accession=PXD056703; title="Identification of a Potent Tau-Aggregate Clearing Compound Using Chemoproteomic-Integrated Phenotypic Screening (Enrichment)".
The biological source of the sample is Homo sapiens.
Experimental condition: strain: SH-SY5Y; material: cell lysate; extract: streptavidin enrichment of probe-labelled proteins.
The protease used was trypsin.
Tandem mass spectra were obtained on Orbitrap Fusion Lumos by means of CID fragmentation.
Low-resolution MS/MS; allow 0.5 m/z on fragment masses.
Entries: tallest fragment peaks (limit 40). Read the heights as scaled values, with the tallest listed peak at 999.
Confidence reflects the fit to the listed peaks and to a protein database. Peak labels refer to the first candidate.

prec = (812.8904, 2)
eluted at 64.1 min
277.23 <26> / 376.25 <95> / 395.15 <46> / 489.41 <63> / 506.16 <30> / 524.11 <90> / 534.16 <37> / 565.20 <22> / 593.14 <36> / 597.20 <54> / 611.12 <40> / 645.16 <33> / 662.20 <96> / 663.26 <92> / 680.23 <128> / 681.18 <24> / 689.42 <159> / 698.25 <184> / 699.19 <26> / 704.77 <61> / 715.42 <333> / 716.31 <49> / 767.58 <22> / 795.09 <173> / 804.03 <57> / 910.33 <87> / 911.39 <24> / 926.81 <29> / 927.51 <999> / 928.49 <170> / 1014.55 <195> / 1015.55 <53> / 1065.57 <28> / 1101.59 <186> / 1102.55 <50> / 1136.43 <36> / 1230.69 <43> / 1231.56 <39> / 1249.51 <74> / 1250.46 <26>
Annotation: y1 +K(+229.16) (376.25), y2 +L (489.41), y4 +PE (715.42), y6 +PD (927.51), y7 +S (1014.55), y8 +S (1101.59), y9 +E (1230.69), y10++ +F (689.42), b3 +SC(+57.02)F (395.15), b4 +E (524.11), b5 +S (611.12), b6 +S (698.25), b8 +PD (910.33), b10 +PE (1136.43), b11 +L (1249.51), b4-H2O (506.16), b5-H2O (593.14), b6-H2O (680.23), parent-H2O++ (804.03), b6-H2O isotope (681.18), b6 isotope (699.19), y4 isotope (716.31), b8 isotope (911.39), y6 isotope (928.49), y7 isotope (1015.55), y8 isotope (1102.55), b11 isotope (1250.46)
Candidate: SC(+57.02)FESSPDPELK(+229.16)
Match probability: 99%
Mods: carbamidomethylation on C2 and a TMT 6/10/11-plex tag on K12
Molecular formula: C67[13C]4H110N15[15N]O25S
Monoisotopic mass: 1623.7653 Da
Precursor error: +0.6 ppm
Share of listed intensity explained: 82%
Bond coverage: 8 of 11
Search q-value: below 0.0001
From protein: Serine/arginine repetitive matrix protein 2 (SRRM2, Q9UQ35)
Position in protein: 871-882
Taxon: Homo sapiens
Order not shown by the fragments: S1-C2, P7-D8, P9-E10